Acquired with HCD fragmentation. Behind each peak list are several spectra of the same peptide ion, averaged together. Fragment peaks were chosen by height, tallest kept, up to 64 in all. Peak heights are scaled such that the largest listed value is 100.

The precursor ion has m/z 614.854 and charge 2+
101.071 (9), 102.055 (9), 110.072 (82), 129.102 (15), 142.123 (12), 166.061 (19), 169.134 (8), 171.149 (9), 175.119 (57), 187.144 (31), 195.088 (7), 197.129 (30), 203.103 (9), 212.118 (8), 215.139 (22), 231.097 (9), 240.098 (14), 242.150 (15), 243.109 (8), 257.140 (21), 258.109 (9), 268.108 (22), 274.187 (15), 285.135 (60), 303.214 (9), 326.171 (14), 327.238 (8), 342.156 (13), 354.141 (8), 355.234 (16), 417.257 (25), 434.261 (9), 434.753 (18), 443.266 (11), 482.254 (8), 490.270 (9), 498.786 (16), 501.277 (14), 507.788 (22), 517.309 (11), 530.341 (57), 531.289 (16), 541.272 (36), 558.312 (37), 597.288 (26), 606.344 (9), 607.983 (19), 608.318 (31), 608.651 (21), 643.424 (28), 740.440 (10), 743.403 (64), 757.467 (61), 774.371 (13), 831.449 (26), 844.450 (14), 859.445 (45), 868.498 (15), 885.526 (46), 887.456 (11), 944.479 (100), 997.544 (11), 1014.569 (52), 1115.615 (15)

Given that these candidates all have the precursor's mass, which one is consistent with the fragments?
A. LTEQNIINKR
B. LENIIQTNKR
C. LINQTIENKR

Which one? A, LTEQNIINKR.

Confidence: almost certain
Fragment annotation:
101.071: imm Q
102.055: imm E
175.119: y1
187.144: a2
197.129: b2-H2O
203.103: int TE-CO
215.139: b2
231.097: int TE
240.098: int EQ-H2O
243.109: int QN
258.109: int EQ
303.214: y2
326.171: b3-H2O
417.257: y3
434.753: y7-NH3 2+
443.266: y7 2+
498.786: y8-H2O 2+
507.788: y8 2+
530.341: y4
558.312: y9 2+
606.344: precursor-NH3 2+
643.424: y5
740.440: y6-NH3
757.467: y6
868.498: y7-NH3
885.526: y7
997.544: y8-NH3
1014.569: y8
1115.615: y9